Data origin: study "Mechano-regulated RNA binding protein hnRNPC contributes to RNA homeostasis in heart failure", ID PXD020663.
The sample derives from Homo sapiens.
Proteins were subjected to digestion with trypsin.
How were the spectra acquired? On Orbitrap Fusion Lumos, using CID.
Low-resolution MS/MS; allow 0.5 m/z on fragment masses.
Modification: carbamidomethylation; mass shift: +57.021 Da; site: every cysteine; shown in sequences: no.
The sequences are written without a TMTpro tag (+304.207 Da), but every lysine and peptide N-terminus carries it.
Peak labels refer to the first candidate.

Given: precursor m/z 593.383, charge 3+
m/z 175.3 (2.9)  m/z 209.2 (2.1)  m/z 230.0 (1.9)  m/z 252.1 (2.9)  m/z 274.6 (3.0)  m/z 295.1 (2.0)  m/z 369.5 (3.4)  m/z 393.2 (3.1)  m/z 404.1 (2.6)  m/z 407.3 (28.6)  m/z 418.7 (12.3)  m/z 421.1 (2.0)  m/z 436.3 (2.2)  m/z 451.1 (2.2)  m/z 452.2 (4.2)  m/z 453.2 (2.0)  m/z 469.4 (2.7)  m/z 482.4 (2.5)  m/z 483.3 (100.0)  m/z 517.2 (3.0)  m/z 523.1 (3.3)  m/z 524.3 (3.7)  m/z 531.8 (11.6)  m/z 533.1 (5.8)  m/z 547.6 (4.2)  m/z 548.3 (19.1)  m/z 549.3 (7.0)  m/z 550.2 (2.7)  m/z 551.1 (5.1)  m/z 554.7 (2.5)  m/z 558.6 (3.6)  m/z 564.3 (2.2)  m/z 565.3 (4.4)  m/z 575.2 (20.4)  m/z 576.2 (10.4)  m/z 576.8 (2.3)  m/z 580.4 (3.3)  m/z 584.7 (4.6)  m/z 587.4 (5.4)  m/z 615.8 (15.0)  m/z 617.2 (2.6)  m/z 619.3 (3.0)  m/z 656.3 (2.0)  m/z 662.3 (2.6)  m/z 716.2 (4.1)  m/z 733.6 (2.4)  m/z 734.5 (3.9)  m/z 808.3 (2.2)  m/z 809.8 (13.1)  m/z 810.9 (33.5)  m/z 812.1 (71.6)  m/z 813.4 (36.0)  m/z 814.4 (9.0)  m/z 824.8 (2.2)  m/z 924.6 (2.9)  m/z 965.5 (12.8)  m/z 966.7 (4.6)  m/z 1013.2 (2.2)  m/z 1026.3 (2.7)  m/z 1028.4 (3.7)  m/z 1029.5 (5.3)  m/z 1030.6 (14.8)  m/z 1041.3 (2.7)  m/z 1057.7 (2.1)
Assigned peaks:
- y1+, 451.1
- y2+, 548.3
- y3+, 619.3
- y5+, 813.4
- y5++, 407.3
- b2++, 418.7
- b3+, 965.5
- b3++, 483.3
- b4++, 531.8
- b5++, 580.4
- b6++, 615.8
- y2+ M+1, 549.3
- y5+ M+1, 814.4
- b3+ M+1, 966.7
Likeliest peptide: KVEPPAPK (confidence 99%)
Formula: C64[13C]21H143N13[15N]6O20
Matched intensity: 47%
Bonds covered: 6 of 7
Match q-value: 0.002
Organism: Homo sapiens
Neutral mass: 1777.127 Da